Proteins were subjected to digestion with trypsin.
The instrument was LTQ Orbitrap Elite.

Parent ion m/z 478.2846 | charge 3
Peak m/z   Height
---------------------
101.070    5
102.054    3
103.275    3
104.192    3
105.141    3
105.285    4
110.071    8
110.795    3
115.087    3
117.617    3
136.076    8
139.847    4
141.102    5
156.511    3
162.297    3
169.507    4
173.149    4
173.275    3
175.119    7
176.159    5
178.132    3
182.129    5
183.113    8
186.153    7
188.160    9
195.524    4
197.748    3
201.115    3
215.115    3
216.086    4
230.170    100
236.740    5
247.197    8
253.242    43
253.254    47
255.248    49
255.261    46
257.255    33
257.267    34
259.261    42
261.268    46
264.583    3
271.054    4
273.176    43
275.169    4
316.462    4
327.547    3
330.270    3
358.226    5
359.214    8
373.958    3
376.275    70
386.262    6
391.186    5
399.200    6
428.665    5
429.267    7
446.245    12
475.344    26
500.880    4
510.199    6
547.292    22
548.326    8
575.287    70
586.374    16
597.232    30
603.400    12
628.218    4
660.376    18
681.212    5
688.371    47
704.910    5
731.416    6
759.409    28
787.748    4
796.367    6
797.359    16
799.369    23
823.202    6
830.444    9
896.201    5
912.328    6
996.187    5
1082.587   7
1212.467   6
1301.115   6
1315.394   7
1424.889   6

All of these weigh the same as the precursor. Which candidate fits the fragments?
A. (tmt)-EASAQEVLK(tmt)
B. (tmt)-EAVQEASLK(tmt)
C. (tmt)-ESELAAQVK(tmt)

C

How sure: 99%
Peak assignments:
* 376.275 = y1
* 475.344 = y2
* 603.400 = y3
* 359.214 = b1
* 446.245 = b2
* 575.287 = b3
* 688.371 = b4
* 759.409 = b5
* 830.444 = b6
* 586.374 = y3-NH3
* 547.292 = a3
* 660.376 = a4
* 731.416 = a5
* 101.070 = immonium Q
* 102.054 = immonium E
* 230.170 = whole tag